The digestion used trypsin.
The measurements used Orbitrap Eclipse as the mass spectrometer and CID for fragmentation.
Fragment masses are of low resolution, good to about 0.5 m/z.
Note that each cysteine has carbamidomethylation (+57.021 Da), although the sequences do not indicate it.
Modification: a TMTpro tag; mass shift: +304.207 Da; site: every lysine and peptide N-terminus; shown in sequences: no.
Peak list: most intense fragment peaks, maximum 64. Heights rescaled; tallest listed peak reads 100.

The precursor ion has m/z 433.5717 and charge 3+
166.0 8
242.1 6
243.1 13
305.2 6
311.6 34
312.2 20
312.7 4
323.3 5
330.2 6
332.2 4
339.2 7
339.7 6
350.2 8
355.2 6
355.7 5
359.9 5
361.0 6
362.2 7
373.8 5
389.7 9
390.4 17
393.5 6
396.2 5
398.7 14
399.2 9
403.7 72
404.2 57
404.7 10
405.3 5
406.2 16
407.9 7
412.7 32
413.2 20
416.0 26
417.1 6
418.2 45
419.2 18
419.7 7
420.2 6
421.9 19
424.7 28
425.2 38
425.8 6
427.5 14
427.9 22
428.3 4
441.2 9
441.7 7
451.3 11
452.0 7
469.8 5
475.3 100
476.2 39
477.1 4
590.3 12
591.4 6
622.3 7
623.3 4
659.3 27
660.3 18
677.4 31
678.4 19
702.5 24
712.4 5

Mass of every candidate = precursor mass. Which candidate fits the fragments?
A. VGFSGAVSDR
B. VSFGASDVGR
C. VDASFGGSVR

C. Ion types: b and y; matched: 3 for A, 3 for B and 10 for C.

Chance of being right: 99%
Explained peaks: 311.6 [y_6(2+)], 355.2 [y_7(2+)], 403.7 [b_5-H2O(2+)], 404.2 [b_1], 412.7 [b_5(2+)], 418.2 [y_4], 427.9 [parent-H2O(3+)], 441.2 [b_6(2+)], 475.3 [y_5], 476.2 [y_5 13C], 590.3 [b_3], 591.4 [b_3 13C], 622.3 [y_6], 659.3 [b_4-H2O], 677.4 [b_4]